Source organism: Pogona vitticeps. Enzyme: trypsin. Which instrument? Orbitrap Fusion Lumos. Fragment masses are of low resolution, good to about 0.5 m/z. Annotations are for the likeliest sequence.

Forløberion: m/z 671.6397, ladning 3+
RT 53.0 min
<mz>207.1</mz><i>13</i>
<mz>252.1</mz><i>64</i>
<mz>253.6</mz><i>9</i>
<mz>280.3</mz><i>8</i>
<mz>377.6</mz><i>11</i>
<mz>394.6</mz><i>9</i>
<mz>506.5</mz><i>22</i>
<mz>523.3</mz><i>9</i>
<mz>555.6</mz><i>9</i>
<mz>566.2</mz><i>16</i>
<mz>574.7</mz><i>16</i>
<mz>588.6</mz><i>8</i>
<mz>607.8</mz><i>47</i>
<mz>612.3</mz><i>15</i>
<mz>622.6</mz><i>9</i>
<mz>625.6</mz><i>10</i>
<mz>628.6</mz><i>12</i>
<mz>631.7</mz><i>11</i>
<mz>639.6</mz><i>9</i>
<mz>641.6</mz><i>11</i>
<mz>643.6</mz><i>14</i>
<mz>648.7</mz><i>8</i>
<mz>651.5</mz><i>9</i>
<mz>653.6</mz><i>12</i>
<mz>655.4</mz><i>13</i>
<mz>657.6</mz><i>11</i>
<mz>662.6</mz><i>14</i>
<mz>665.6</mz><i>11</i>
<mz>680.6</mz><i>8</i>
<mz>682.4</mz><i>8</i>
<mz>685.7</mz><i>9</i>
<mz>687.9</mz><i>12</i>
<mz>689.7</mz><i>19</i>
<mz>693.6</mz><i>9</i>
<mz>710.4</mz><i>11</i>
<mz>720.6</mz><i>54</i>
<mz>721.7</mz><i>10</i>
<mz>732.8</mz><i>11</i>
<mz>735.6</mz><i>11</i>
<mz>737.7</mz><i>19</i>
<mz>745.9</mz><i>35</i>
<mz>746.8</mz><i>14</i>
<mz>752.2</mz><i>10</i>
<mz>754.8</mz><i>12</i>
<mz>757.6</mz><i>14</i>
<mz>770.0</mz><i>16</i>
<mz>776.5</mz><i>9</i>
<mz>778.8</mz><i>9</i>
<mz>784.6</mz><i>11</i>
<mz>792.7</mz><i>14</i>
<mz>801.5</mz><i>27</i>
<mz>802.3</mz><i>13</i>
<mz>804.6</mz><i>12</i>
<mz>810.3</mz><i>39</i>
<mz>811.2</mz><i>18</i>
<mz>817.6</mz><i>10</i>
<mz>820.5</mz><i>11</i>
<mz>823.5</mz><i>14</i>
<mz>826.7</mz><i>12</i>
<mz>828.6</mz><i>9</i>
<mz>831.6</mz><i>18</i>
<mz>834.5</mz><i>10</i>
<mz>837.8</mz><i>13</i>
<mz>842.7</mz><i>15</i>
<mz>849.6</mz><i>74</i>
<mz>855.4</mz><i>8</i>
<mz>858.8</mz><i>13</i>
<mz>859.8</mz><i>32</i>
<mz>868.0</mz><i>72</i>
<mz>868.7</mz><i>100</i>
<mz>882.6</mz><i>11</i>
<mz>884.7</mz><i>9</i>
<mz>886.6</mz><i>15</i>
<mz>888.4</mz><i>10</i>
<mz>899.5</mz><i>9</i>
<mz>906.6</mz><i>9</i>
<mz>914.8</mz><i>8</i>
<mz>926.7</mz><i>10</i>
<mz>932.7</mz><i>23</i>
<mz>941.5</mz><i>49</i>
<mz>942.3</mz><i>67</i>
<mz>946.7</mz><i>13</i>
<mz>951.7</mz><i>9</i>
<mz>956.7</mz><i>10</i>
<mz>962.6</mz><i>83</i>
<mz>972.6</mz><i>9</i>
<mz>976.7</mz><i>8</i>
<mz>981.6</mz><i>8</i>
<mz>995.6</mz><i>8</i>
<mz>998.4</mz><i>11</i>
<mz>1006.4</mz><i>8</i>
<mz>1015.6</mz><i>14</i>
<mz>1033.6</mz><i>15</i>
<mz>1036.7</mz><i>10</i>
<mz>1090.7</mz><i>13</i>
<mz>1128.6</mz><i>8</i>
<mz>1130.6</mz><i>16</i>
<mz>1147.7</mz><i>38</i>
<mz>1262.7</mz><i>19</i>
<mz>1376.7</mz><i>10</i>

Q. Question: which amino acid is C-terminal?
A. It is arginine (R).

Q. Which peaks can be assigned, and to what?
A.
y4: 506.5
y6 +LT: 720.6
y7 +E: 849.6
y8 +L: 962.6
y9 +K: 1090.7
y10 +G: 1147.7
y10(2+): 574.7
y11 +D: 1262.7
y12 +N: 1376.7
y13(2+) +N: 745.9
y15(2+) +DE: 868.0
y16(2+) +F: 941.5
b4: 523.3
b15(2+): 884.7
y7-18: 831.6
b14-18(2+) or y14(2+): 810.3
y6 13C: 721.7

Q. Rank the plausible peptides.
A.
* MFDENNDGKLELTEMAR (99%)

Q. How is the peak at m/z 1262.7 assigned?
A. The ion at m/z 1262.7 is y11, corresponding to the last 11 residues (DGKLELTEMAR), charge 1+.

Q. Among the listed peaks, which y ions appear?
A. y4, y6, y7, y8, y9, y10, y11, y12, y13, y15 and y16.

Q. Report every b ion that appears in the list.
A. b4 and b15.